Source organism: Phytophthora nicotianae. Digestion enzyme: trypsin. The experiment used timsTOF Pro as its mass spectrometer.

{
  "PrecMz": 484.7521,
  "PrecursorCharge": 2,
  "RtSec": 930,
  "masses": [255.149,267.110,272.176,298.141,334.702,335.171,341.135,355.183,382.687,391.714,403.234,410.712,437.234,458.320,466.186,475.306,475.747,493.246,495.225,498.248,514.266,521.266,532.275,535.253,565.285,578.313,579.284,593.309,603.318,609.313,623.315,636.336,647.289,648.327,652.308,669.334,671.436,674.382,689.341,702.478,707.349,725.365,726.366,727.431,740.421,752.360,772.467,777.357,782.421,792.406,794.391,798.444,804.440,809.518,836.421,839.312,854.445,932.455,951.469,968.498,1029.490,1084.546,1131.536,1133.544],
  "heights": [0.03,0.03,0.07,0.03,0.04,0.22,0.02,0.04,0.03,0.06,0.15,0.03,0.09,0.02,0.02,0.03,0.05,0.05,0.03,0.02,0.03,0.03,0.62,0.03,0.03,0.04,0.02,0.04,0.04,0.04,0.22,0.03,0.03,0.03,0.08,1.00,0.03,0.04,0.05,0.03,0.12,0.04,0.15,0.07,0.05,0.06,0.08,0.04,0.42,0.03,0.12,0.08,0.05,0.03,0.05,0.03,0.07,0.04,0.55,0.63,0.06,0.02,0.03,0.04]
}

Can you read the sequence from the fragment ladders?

The precursor sits at m/z 484.7521 with charge 2+, so the neutral mass is 967.490 Da.

y series, read from the C-terminus, beginning at water plus a proton (19.018):
y(n) 403.234: +384.216 = a gap, not read here
y(n) 532.275: +129.041 = E
y(n) 669.334: +137.059 = H
y(n) 782.421: +113.087 = L/I
From the end of the y ladder to the whole peptide (MH+): 186.08 = W

The b ladder begins at 1.007 (a proton) and is read from the N-terminus:
b(n) 437.234: +436.227 = a gap, not read here
b(n) 794.391: +357.157 = a gap, not read here
How far from the last b ion to MH+ minus water? 156.10 = R

Given the precursor mass, the b ion at 794.391 and the y ion at 403.234 break bonds that are 228.12 apart: maybe D + L/I, or E + V; order not shown

Partial sequence: WLHE[228.12]R. Any L could be I.

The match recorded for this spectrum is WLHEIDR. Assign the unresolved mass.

228.12 = ID (calculated 228.111)
Total: 967.488 Da calculated, 967.490 Da from the precursor.

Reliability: confident
Matched peaks:
267.110 → internal HE
272.176 → a2
335.171 → y5++
391.714 → y6++
403.234 → y3
437.234 → b3
475.747 → precursor-H2O++
495.225 → internal HEID
514.266 → y4-H2O
532.275 → y4
652.308 → y5-NH3
669.334 → y5
782.421 → y6
794.391 → b6
968.498 → precursor